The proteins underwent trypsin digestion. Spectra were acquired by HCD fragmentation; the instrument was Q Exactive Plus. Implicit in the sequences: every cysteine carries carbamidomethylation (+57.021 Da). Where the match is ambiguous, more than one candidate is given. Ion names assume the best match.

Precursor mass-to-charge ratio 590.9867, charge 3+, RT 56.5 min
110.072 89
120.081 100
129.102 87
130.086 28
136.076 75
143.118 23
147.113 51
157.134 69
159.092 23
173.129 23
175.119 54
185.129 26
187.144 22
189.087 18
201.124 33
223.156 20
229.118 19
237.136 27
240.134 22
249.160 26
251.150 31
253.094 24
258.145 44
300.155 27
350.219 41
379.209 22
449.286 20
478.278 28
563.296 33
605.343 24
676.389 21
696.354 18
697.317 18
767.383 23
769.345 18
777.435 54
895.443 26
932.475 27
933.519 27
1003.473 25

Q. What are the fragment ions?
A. y1 at 147.113, y5 at 563.296, y6 at 676.389, y7 at 777.435, y9 at 933.519, b2 at 251.150, b3 at 350.219, b4 at 449.286, b6 at 696.354, b7 at 767.383, b9 at 895.443, y1-H2O at 129.102, y1-NH3 at 130.086, y2-H2O at 258.145, a2 at 223.156, Imm-H at 110.072

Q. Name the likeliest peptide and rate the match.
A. HIVVSCAAGVTISSIEK
Certainty: very high